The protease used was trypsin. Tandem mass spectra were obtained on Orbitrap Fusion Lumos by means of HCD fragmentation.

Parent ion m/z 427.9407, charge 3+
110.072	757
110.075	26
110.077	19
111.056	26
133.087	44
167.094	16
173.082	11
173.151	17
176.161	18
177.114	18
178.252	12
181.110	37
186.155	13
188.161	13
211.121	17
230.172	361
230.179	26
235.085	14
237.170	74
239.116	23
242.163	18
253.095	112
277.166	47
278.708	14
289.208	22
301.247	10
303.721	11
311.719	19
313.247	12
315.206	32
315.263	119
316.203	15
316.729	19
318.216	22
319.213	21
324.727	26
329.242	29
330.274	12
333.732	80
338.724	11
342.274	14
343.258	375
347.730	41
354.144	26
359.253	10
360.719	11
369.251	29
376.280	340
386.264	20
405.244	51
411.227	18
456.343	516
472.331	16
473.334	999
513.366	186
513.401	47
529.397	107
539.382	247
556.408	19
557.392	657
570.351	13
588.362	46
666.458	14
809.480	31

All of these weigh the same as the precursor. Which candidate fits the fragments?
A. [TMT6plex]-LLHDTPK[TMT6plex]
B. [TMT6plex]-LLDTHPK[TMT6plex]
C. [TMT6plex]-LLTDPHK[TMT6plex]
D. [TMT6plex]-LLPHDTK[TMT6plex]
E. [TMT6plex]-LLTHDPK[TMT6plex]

E, that is, [TMT6plex]-LLTHDPK[TMT6plex]. The matched b and y ions number 7 for A, 7 for B, 4 for C, 3 for D and 10 for E.

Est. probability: 0.99
Peak assignments:
473.334  y2
110.072  imm. H
557.392  b3
456.343  b2
343.258  b1
230.172  whole tag
376.280  y1
539.382  b3-H2O
315.263  a1
253.095  int(HD)
529.397  a3
237.170  y2 2+
405.244  b5 2+
588.362  y3
347.730  b4 2+
809.480  b5
354.144  int(THD)
239.116  int(TH)
211.121  int(TH-CO)
570.351  y3-H2O
338.724  b4-H2O 2+
359.253  y1-NH3